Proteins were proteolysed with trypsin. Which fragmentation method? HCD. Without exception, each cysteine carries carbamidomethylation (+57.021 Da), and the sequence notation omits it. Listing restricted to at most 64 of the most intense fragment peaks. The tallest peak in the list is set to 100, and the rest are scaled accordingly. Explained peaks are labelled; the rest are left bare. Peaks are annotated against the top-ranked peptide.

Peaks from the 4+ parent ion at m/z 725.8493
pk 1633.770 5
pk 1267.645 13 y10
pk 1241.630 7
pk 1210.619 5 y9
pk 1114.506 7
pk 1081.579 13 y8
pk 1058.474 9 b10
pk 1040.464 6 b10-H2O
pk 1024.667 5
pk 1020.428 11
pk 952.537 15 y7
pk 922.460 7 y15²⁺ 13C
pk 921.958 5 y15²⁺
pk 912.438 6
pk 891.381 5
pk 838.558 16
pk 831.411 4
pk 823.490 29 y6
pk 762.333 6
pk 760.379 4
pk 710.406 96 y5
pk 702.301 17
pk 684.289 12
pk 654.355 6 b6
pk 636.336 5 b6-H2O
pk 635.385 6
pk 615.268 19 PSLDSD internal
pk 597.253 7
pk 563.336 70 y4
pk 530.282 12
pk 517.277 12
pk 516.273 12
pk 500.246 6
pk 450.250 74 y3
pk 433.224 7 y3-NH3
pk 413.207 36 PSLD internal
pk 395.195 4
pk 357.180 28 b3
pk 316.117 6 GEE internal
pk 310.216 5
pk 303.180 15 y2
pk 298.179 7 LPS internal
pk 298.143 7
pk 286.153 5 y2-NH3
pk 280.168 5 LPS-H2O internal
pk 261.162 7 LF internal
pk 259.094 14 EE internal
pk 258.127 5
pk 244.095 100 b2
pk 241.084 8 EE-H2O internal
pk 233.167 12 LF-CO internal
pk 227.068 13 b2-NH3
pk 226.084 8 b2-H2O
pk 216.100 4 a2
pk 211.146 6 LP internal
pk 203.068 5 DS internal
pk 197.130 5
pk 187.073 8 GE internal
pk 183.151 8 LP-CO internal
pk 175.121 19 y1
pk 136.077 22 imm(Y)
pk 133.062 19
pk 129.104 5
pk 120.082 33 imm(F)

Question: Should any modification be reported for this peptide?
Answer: None to report.

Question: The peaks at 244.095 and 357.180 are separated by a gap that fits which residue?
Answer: Taking the difference yields 113.085, in agreement with leucine or isoleucine (L/I), residue mass 113.084.

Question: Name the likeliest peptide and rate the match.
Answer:
1. DQLPSLDSDSPLSDYGEEELFIFQR - 0.99

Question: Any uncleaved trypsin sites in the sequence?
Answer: None.

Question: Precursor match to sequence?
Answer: theoretical_mz=725.8423; error=+9.7 ppm.